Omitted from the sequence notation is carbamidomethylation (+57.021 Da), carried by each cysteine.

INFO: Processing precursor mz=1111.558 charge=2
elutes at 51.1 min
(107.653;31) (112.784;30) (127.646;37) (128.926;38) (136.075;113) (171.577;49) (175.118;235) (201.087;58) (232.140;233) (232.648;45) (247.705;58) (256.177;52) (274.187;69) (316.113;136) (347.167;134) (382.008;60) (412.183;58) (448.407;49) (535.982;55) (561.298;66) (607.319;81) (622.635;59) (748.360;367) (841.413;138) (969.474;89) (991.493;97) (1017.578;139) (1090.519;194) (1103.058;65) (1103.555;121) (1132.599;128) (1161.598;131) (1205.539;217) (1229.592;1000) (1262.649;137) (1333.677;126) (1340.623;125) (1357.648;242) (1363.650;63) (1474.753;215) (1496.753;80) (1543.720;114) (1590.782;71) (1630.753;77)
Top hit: VRDVYDINDDLIVMVATDR (fairly high, 90%)
Modifications: none
Molecular formula: C95H156N26O33S
Monoisotopic mass: 2221.1049 Da
Bond coverage: 6 of 18
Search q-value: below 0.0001
From protein: Phosphoribosylaminoimidazole-succinocarboxamide synthase (purC, A0A2M8TSY7)
Neutral mass: 2221.101 Da
Order taken from the database: V1-R2, D3-D6, I7-D9, L11-M14, V15-D18
Peak identities:
* 175.118 = y_1
* 561.298 = y_5
* 1017.578 = y_9
* 1132.599 = y_10
* 1474.753 = y_13
* 256.177 = b_2
* 748.360 = b_6
* 1090.519 = b_9
* 1205.539 = b_10
* 136.075 = Imm-Y
Probable second peptide in the scan: SM(ox)SENYYATGLSAGIQSSWR, 2+, precursor 1112.50. Ions: y_9 991.493, y_11 1161.598, y_12 1262.649, y_13 1333.677, y_14 1496.753

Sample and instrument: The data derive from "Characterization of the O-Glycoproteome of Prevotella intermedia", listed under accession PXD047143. The sample originates from Prevotella intermedia ATCC 25611 = DSM 20706. Sample conditions: strain: ATCC 25611. Digestion: trypsin. Analysis was carried out on Orbitrap Fusion Lumos.